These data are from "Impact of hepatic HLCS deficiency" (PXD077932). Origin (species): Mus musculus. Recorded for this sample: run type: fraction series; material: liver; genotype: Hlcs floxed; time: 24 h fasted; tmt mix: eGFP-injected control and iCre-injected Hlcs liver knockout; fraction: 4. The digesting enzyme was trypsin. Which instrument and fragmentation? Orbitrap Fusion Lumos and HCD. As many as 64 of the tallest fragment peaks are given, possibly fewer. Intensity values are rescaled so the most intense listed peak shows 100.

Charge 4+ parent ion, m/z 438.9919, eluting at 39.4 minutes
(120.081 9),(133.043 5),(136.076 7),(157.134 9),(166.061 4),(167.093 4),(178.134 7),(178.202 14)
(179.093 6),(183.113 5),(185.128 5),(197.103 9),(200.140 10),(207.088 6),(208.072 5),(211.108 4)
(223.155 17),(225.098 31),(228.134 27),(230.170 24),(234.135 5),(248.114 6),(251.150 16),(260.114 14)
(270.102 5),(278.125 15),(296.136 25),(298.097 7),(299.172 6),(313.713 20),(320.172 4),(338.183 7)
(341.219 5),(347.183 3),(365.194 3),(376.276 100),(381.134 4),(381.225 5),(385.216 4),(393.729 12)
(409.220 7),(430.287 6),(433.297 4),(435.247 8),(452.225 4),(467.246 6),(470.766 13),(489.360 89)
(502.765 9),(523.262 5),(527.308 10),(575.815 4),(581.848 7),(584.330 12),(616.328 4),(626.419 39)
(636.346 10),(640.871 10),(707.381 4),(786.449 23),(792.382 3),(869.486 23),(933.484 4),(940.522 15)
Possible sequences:
1. LASHLNLAM[Oxidation]C[Carbamidomethyl]HLK[TMT6plex]	99%
Modified residues: oxidation on M9, carbamidomethylation on C10 and a TMT 6/10/11-plex tag on K13
Molecular formula: C73[13C]4H130N21[15N]O20S2
Theoretical neutral mass: 1751.9378 Da
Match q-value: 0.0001
Organism: Mus musculus
Order taken from the database: L1-A2, S3-H4
Fragment annotation: 376.276 y1, 489.360 y2, 626.419 y3, 313.713 y3(2+), 786.449 y4, 393.729 y4(2+), 933.484 y5, 467.246 y5(2+), 502.765 y6(2+), 616.328 y8(2+), 185.128 b2, 409.220 b4, 636.346 b6, 385.216 y4-NH3(2+), 869.486 y5-CH4SO, 435.247 y5-CH4SO(2+), 940.522 y6-CH4SO, 470.766 y6-CH4SO(2+), 584.330 y8-CH4SO(2+), 157.134 a2, 381.225 a4, 197.103 internal SH-CO, 200.140 internal LN-CO, 207.088 internal SH-H2O, 223.155 internal HL-CO, 225.098 internal SH, 228.134 internal LN, 251.150 internal HL, 270.102 internal C[Carbamidomethyl]H-CO, 278.125 internal ASH-H2O, 296.136 internal ASH, 298.097 internal C[Carbamidomethyl]H, 299.172 internal NLA, 320.172 internal SHL-H2O, 338.183 internal SHL, 341.219 internal LNL, 365.194 internal HLN, 452.225 internal SHLN, 133.043 immonium C(cam), 230.170 tag ion